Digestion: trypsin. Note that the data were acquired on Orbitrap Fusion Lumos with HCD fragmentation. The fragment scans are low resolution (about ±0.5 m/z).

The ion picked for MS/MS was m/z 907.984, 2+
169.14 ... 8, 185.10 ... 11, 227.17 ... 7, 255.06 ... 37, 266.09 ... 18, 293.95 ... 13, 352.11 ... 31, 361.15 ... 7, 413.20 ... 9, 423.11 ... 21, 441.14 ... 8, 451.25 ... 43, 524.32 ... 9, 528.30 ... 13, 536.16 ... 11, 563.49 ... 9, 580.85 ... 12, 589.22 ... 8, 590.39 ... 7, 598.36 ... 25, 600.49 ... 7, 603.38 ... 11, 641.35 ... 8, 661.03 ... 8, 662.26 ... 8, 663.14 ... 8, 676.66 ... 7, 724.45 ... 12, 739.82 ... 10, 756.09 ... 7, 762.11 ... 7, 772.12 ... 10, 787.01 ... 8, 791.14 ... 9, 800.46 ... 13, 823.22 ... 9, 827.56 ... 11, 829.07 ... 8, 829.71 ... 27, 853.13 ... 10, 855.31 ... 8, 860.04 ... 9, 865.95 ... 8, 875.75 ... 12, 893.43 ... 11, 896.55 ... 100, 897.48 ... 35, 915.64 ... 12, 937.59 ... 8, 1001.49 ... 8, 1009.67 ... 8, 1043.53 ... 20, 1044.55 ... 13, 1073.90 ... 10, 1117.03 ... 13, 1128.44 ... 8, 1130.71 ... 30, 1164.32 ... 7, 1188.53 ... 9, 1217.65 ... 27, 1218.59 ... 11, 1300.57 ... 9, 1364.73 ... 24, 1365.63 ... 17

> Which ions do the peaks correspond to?
y8 896.55, b4 451.25, b2 255.06, y8 iso1 897.48, b3 352.11, y10 1130.71, y15++ 829.71, y11 1217.65, b5 598.36, y12 1364.73, a4 423.11, y9 1043.53, y12 iso1 1365.63, y9 iso1 1044.55, y11 iso1 1218.59, y5 589.22, a2 227.17, y11-H2O++ 600.49, y3 361.15

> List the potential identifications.
(fo)-EPPVFSSFPPIVETLK
Confidence: 0.90
Other contenders: none

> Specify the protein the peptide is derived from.
Titin (TTN, Q8WZ42), residues 6442 to 6457.